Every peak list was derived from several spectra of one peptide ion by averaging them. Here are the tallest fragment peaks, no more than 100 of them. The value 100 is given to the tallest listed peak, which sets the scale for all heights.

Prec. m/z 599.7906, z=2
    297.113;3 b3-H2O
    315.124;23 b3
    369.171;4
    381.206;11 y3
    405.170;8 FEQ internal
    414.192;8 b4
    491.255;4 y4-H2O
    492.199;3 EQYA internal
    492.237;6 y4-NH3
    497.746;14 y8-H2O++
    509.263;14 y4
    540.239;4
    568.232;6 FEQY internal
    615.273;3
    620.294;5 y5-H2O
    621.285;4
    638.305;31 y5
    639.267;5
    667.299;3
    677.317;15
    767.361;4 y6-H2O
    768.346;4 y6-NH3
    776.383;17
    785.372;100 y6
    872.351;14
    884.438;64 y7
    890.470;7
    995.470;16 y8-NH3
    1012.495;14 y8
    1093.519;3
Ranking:
#1 DAQVFEQYAK	very high
Modified residues: none | Formula: C54H79N13O18 | Monoisotopic mass: 1197.5666 Da | Matched intensity: 81% | Bond coverage: 6 of 9

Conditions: Sample: Zea mays. Fragmentation | CID.